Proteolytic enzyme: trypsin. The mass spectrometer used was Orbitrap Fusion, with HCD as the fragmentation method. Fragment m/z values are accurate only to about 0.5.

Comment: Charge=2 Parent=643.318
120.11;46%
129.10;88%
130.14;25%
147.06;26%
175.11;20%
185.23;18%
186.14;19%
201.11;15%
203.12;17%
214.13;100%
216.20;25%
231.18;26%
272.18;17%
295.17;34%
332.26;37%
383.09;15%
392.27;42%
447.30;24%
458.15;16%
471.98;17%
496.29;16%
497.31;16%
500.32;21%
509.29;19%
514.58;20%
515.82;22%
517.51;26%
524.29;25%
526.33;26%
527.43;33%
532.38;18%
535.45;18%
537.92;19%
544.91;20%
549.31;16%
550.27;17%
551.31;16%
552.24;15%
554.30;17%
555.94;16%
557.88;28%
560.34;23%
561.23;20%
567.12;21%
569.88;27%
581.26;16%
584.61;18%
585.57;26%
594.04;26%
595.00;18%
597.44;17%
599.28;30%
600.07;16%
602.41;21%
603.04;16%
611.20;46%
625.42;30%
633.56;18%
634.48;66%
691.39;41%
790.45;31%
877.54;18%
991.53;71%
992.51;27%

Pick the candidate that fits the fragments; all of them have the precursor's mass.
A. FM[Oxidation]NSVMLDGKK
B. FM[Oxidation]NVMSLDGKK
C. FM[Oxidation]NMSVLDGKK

A = FM[Oxidation]NSVMLDGKK. Per candidate, the matched b and y ions number 12 for A, 9 for B and 9 for C.

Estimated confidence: 0.99
Annotated peaks:
y1-H2O 129.10
y1 147.06
b2 295.17
y3 332.26
y4 447.30
b4 or y9^2+ 496.29
y5 560.34
y10^2+ 569.88
prec-H2O^2+ 634.48
y6 691.39
y7 790.45
y8 877.54
y9 991.53
y9 M+1 992.51